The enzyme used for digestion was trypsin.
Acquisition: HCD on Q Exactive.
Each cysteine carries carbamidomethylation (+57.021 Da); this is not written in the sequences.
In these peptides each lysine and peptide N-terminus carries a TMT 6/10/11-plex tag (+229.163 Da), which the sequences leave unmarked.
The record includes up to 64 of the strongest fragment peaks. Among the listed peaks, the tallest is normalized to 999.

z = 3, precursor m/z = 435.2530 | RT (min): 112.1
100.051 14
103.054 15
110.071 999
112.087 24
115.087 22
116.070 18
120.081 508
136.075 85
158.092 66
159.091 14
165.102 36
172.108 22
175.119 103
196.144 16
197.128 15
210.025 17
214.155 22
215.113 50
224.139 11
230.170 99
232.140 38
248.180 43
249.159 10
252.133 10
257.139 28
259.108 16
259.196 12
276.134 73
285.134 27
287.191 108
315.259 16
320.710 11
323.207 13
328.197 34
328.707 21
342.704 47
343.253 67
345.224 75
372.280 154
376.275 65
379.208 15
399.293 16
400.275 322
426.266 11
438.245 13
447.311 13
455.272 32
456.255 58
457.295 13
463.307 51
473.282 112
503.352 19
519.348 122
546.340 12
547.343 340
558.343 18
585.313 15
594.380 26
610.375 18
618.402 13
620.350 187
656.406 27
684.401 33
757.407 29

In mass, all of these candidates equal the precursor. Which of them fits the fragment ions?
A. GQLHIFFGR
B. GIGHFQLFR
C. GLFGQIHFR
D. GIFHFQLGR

Candidate D. Matched b and y ions by option: 4 for A, 4 for B, 6 for C and 12 for D.

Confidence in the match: 99%
Labelled peaks: 175.119 -> y1 | 232.140 -> y2 | 345.224 -> y3 | 473.282 -> y4 | 620.350 -> y5 | 757.407 -> y6 | 379.208 -> y6++ | 287.191 -> b1 | 400.275 -> b2 | 547.343 -> b3 | 684.401 -> b4 | 342.704 -> b4++ | 158.092 -> y1-NH3 | 215.113 -> y2-NH3 | 328.197 -> y3-NH3 | 455.272 -> y4-H2O | 456.255 -> y4-NH3 | 259.196 -> a1 | 372.280 -> a2 | 519.348 -> a3 | 656.406 -> a4 | 257.139 -> int. FH-CO | 276.134 -> int. FQ | 285.134 -> int. FH | 110.071 -> immonium H | 112.087 -> immonium R-NH3 | 120.081 -> immonium F | 230.170 -> tag ion